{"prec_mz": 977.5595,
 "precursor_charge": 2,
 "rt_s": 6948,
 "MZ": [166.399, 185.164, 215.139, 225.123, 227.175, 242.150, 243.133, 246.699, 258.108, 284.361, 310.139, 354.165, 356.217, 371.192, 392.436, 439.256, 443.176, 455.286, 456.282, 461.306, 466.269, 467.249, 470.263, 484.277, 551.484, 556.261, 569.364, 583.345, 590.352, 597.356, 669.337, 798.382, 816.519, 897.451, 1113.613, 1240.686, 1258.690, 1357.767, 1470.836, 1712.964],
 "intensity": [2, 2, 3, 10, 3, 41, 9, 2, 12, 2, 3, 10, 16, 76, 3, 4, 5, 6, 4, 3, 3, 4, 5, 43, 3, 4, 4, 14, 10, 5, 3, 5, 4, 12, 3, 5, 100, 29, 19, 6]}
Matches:
* IQEIIVPTEDIIEVSKK, probability 0.99
Chemical formula: C88H152N20O29
Theoretical neutral mass: 1953.1034 Da
Matched intensity: 87%
Bond coverage: 8 of 16
Species: Helicobacter pylori
Precursor neutral mass: 1953.104 Da
Residues whose order the peaks leave open: I1-Q2, P7-D10, V14-K17
Assigned peaks: 1258.690 -> y11; 371.192 -> b3; 484.277 -> b4; 242.150 -> b2; 1357.767 -> y12; 1470.836 -> y13; 356.217 -> int(EII); 258.108 -> int(QE); 354.165 -> b3-NH3; 590.352 -> y5; 225.123 -> b2-NH3; 243.133 -> int(EI); 455.286 -> int(EIIV); 1712.964 -> y15; 1240.686 -> y11-H2O; 597.356 -> b5; 443.176 -> int(PTED); 456.282 -> a4; 816.519 -> y7; 467.249 -> b4-NH3; 556.261 -> int(PTEDI); 569.364 -> a5; 227.175 -> int(II); 215.139 -> int(EI-CO); 461.306 -> y4

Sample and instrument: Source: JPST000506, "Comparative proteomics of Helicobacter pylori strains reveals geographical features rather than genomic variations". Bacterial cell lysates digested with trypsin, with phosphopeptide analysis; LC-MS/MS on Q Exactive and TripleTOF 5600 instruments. Experimental condition: organism: Helicobacter pylori. Protein cleavage by trypsin.